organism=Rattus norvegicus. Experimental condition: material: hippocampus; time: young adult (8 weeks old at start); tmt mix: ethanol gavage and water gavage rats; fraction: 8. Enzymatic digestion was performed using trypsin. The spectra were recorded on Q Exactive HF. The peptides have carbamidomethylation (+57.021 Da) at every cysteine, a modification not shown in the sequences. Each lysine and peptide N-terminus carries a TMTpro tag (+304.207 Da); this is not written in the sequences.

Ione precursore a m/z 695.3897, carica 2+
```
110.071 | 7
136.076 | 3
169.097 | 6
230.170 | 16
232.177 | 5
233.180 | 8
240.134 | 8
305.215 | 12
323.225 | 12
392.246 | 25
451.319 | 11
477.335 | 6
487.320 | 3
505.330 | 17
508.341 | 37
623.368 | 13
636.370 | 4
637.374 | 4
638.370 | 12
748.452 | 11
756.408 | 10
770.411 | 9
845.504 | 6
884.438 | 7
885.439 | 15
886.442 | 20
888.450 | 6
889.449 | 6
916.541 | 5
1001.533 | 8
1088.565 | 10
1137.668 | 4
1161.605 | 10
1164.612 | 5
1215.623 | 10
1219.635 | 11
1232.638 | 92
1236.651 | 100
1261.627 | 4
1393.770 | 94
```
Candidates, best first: {"SIMMDGK": "99%"}
Modified residues: only the fixed ones
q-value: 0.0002
From protein: Glucose-6-phosphate isomerase (Gpi, Q6P6V0)
Protein positions: 110-116
Protein's organism: Rattus norvegicus
Marked peaks: 305.22 cleaved tag; 392.25 b1; 451.32 y1; 477.34 a2; 487.32 b2-H2O; 505.33 b2; 508.34 y2; 623.37 y3; 636.37 b3